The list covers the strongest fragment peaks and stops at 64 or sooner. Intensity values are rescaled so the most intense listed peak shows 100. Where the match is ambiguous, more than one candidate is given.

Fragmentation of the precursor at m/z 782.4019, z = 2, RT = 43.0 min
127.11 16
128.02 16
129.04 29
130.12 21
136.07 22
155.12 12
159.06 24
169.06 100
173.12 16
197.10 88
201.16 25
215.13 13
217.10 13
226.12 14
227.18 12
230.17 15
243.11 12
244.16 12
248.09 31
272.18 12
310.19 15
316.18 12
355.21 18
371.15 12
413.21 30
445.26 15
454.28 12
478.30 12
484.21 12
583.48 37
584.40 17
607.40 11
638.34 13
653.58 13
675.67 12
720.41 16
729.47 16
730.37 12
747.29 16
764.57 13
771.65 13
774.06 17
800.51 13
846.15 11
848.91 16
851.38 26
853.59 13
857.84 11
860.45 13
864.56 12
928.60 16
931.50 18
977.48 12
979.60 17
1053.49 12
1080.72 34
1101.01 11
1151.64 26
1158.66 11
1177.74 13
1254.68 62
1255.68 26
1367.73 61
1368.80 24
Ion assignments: 169.06: a2; 197.10: b2; 1254.68: y11; 1367.73: y12; 1080.72: y9; 413.21: b4; 1151.64: y10; 1255.68: y11 13C; 851.38: y7; 1368.80: y12 13C; 979.60: y8; 720.41: y6; 310.19: b3; 484.21: b5; 478.30: y4; 607.40: y5
Shortlist:
1. PVICATQMLESMIK (0.99)
Molecular formula: C67H118N16O20S3
Monoisotopic mass: 1562.7870 Da
Bonds covered: 9 of 13
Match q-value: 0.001
Protein: Pyruvate kinase PKM (Pkm, P52480)
Species: Mus musculus
Precursor neutral mass: 1562.789 Da

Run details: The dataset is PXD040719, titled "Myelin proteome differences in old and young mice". The biological material was derived from Mus musculus. Experimental condition: strain: C57BL/6J; material: sciatic nerve myelin fraction (pooled nerves); extract: myelin isolated by sucrose gradient ultracentrifugation. Proteolysis: trypsin. Instrument: Orbitrap Fusion Lumos (fragmentation by HCD). Fragment masses are of low resolution, good to about 0.5 m/z.